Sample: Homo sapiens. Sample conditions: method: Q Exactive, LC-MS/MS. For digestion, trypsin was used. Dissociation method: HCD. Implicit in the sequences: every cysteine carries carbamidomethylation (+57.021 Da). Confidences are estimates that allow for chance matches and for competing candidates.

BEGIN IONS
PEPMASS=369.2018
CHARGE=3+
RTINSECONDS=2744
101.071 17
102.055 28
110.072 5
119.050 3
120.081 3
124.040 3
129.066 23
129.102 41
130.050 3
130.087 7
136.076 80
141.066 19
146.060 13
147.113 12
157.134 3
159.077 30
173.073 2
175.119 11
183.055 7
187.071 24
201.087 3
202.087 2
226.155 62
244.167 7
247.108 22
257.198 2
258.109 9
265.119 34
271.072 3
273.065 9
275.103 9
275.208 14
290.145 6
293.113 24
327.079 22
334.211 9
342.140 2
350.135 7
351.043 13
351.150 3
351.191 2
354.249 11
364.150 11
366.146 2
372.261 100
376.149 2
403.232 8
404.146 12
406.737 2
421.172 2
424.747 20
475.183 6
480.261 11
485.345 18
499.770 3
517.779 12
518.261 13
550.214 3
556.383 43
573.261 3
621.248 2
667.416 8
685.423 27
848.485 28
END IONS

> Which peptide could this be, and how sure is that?
1. AGEYEALPKK (confidence 0.99)

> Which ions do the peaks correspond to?
101.07: a2, 102.06: imm E, 129.07: b2, 129.10: y1-18, 130.09: y1-17, 136.08: imm Y, 147.11: y1, 159.08: internal-GE-28, 187.07: internal-GE, 201.09: internal-EA, 226.16: internal-PK, 257.20: y2-18, 258.11: b3, 265.12: internal-EY-28, 275.10: internal-EY-18, 275.21: y2, 293.11: internal-EY, 334.21: y6-18^2+, 350.14: internal-GEY, 354.25: y3-18, 364.15: internal-YEA, 372.26: y3, 421.17: b4, 424.75: y7^2+, 480.26: y8-18^2+, 485.35: y4, 517.78: y9^2+, 550.21: b5, 556.38: y5, 621.25: b6, 667.42: y6-18, 685.42: y6, 848.49: y7

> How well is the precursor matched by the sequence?
The mass error is +1.8 ppm, as the calculated m/z is 369.2011.

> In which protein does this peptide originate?
Formimidoyltransferase-cyclodeaminase (FTCD, O95954), residues 143 to 152.

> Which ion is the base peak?
The signal at m/z 372.261 is annotated y3: the last 3 residues (PKK), charge 1+.